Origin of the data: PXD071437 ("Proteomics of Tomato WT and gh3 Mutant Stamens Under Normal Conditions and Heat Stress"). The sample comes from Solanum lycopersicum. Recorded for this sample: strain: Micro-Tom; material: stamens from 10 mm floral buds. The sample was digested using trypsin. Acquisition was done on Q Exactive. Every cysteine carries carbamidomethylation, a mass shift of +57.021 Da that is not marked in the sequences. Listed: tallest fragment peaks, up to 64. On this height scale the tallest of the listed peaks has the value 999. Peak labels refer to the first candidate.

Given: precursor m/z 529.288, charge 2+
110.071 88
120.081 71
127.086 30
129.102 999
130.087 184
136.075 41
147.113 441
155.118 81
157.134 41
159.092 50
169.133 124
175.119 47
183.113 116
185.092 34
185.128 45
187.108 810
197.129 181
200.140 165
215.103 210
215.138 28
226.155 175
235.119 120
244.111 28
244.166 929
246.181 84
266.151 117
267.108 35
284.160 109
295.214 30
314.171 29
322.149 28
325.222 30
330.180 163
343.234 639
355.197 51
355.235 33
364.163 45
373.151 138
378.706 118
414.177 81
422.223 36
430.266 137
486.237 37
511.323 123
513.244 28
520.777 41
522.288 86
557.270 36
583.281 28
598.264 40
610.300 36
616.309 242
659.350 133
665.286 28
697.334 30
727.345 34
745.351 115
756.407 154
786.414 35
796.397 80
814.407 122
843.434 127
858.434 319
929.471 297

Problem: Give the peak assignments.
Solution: y1-H2O 129.102, y1-NH3 130.087, y1 147.113, imm(W) 159.092, b2-NH3 183.113, b2 200.140, y2-H2O 226.155, y2 244.166, b3-H2O 295.214, internal ALE 314.171, y3-H2O 355.197, internal EWG 373.151, internal LEWG 486.237, precursor-NH3++ 520.777, y5 616.309, y6-H2O 727.345, y6 745.351, a7 786.414, b7-H2O 796.397, b7 814.407, y7 858.434, y8 929.471

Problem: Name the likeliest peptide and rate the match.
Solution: {"KALEWGEPK": "secure, 99%"}
Further peaks fit a co-eluting peptide: DVSPHEFVK, charge 2, m/z 529.27; its peaks: b2 215.103, y2 246.181, y4 522.288, y5 659.350, b6 665.286, y6 756.407, y7 843.434